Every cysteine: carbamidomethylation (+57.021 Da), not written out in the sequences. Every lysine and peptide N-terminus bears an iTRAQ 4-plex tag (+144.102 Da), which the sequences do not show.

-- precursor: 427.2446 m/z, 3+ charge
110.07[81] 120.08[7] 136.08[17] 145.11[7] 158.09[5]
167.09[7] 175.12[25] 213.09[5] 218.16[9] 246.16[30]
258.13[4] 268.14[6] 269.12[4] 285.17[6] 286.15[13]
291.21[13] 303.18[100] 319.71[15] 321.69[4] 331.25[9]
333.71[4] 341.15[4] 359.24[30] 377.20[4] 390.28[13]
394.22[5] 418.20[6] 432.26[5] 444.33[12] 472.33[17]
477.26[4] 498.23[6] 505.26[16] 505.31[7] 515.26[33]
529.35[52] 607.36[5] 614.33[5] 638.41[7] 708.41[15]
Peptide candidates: {"TLIGHVPDQR": "99%"}
Chemical formula: C53[13C]3H94N17[15N]O16; Mass error: -3.6 ppm; Explained intensity: 75%; Organism: Mus musculus; Observed mass: 1278.712 Da; Order not fixed by the main ion series: none
Assigned peaks: [(175.12, "y1"), (303.18, "y2"), (418.20, "y3"), (515.26, "y4"), (258.13, "y4++"), (614.33, "y5"), (246.16, "b1"), (359.24, "b2"), (472.33, "b3"), (529.35, "b4"), (333.71, "b5++"), (158.09, "y1-NH3"), (285.17, "y2-H2O"), (286.15, "y2-NH3"), (498.23, "y4-NH3"), (218.16, "a1"), (331.25, "a2"), (444.33, "a3"), (213.09, "internal PD"), (341.15, "internal PDQ"), (110.07, "imm. H"), (145.11, "whole tag")]

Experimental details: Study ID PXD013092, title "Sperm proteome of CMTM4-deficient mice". Organism: Mus musculus. The sample: material: sperm; itraq mix: Cmtm4 knockout and wild type. Proteolysis was carried out with trypsin. Spectra were acquired on Q Exactive.